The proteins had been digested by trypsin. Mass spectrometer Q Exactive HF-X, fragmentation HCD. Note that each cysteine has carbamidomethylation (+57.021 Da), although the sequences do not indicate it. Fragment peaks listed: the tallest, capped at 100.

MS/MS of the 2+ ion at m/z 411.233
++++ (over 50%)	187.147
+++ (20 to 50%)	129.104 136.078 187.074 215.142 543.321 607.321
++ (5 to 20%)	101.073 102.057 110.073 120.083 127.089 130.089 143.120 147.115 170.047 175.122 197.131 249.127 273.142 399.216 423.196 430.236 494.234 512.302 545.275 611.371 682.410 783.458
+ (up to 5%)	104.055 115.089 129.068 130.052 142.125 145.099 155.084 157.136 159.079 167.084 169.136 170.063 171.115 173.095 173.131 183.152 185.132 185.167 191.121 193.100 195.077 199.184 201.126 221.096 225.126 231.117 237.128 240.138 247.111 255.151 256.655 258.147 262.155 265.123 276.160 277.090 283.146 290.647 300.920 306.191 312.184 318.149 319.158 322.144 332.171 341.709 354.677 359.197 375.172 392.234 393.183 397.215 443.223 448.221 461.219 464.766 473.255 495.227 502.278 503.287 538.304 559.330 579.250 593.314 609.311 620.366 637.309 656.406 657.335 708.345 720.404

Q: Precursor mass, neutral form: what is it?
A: It is 820.451 Da, since (m/z − 1.00728) × 2 gives that value.

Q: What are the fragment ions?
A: y(1) (147.12) | y(2) (276.16) | y(3) (423.20) | y(4) (494.23) | y(5) (607.32) | y(6) (720.40) | b(2) (215.14) | y(1)-H2O (129.10) | y(1)-NH3 (130.09) | y(2)-H2O (258.15) | y(3)-CH4SO (359.20) | y(4)-CH4SO (430.24) | y(5)-CH4SO (543.32) | y(6)-CH4SO (656.41) | b(2)-H2O (197.13) | b(6)-H2O (657.34) | a(2) (187.15) | int(LAM(ox)) (332.17) | immonium E (102.06) | immonium M (104.06)

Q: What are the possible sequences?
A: TLLAM(ox)EK (secure, 99%)

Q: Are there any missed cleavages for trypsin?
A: None.

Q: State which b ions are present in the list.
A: b2.

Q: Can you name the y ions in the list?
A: y1, y2, y3, y4, y5 and y6.

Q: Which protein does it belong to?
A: Tryptophan--tRNA ligase (trpS, A0A1D2LWH5, Brochothrix thermosphacta), residues 315 to 321.